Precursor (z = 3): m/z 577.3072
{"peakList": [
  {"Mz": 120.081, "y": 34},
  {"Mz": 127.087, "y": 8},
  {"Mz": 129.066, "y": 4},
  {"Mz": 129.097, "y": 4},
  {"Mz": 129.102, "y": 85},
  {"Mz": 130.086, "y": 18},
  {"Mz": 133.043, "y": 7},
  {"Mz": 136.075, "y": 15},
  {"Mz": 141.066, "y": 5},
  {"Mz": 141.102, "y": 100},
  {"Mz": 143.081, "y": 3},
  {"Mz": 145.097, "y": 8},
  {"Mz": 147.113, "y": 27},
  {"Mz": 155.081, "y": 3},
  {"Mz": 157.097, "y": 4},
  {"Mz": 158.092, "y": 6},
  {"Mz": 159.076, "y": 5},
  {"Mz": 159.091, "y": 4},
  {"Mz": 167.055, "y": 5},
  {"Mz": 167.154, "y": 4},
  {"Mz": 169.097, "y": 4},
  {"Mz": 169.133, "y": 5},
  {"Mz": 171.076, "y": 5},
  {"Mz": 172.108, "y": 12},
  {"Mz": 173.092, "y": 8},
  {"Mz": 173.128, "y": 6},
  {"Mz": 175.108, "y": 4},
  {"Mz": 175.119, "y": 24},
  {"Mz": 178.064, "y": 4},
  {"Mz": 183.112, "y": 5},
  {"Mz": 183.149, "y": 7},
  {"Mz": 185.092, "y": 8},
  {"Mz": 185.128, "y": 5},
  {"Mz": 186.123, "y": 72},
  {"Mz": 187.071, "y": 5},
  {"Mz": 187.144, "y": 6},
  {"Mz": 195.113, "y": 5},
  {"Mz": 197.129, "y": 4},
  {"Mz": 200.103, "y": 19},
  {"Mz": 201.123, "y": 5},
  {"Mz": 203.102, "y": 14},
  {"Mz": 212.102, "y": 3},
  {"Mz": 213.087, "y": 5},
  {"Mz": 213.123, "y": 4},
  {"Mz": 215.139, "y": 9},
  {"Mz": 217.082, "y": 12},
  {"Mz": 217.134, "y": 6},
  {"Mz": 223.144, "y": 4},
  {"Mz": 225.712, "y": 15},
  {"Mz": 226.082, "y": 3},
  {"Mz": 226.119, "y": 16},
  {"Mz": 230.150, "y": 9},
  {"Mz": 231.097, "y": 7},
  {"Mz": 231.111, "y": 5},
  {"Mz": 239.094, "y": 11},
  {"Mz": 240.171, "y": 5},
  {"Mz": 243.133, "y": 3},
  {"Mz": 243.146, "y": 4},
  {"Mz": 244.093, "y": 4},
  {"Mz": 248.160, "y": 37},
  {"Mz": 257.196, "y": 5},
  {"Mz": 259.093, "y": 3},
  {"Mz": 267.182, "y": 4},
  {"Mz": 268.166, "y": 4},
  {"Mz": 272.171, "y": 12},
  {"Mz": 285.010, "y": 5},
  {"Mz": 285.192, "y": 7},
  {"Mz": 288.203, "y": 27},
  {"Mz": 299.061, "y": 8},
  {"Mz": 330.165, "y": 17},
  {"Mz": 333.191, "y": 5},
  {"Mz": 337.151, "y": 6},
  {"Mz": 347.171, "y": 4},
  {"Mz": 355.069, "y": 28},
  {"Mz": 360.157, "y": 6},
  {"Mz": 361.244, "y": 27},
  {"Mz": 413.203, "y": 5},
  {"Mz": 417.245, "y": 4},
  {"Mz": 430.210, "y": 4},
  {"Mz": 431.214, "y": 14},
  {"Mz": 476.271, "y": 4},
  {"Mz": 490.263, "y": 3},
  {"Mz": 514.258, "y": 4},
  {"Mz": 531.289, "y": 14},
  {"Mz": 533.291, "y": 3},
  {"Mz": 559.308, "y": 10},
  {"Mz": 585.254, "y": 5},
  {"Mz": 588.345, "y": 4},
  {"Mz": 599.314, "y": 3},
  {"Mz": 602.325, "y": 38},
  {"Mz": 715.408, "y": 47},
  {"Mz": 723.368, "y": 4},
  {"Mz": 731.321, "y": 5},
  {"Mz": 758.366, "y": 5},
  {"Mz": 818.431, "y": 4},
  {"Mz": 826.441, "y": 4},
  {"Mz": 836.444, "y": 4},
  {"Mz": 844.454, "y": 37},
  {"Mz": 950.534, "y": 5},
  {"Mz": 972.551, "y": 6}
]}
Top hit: (cam)-KVTEENKELANELR - moderate; else K(cam)VTEENKELANELR - very low
Too few site-determining ions to place the modification firmly.
Protein: Thrombospondin-1 (THBS1, P07996)
Peaks accounted for (best match):
175.119 y1 +R
288.203 y2 +L
417.245 y3 +E
531.289 y4 +N
602.325 y5 +A
715.408 y6 +L
844.454 y7 +E
972.551 y8 +K
723.368 y12^2+
186.123 b1 +(cam)-K
285.192 b2 +V
758.366 b6
158.092 y1-17
514.258 y4-17
826.441 y7-18
599.314 y10-18^2+
267.182 b2-18
268.166 b2-17
257.196 a2
330.165 internal-VTE

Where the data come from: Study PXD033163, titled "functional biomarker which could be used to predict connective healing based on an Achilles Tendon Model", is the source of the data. The sample is from Homo sapiens. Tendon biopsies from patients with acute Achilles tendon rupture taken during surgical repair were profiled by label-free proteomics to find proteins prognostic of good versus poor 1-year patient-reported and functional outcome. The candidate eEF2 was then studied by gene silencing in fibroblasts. Conditions of this sample: material: Achilles tendon biopsy; clinical group: acute Achilles tendon rupture; method: C18 nanoLC, Q Exactive HF, data-dependent HCD. Proteolysis was carried out with trypsin. The technique used to fragment the peptides was HCD.